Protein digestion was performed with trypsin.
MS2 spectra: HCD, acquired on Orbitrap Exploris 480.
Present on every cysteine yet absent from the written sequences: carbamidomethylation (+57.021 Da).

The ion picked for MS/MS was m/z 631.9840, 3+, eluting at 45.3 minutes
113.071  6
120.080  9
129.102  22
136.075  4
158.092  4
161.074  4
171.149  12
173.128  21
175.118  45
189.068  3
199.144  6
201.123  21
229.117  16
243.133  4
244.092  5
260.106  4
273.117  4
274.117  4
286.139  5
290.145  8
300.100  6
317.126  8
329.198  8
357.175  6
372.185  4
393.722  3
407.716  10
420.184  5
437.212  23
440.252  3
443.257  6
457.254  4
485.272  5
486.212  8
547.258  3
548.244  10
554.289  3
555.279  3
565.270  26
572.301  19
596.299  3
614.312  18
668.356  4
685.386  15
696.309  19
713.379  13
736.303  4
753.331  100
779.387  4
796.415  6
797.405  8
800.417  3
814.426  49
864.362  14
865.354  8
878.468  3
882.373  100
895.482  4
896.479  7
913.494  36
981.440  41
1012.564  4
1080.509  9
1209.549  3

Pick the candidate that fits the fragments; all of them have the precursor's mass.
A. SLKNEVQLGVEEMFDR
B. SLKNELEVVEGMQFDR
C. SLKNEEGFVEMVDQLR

SLKNELEVVEGMQFDR, choice B.

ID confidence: 0.99
Fragment assignments:
- imm. F, 120.08
- y1-17, 158.09
- internal-GM-28, 161.07
- internal-VV-28, 171.15
- a2, 173.13
- y1, 175.12
- internal-GM, 189.07
- internal-VV, 199.14
- b2, 201.12
- internal-EV, 229.12
- internal-EL, 243.13
- internal-NE, 244.09
- internal-MQ, 260.11
- y2-17, 273.12
- internal-VEG, 286.14
- y2, 290.15
- internal-GMQ, 317.13
- internal-NEL, 357.18
- internal-KNE, 372.19
- b7^2+, 407.72
- y3-17, 420.18
- y3, 437.21
- b4, 443.26
- b8^2+, 457.25
- internal-LKNE, 485.27
- y4-18, 547.26
- y4-17, 548.24
- b5-18, 554.29
- b5-17, 555.28
- y4, 565.27
- b5, 572.30
- b6-17, 668.36
- b6, 685.39
- y5, 696.31
- y6-17, 736.30
- y6, 753.33
- b7-18, 796.42
- b7-17, 797.41
- b7, 814.43
- y7-18, 864.36
- y7-17, 865.35
- y7, 882.37
- b8-18, 895.48
- b8, 913.49
- y8, 981.44
- b9, 1012.56
- y9, 1080.51
- y10, 1209.55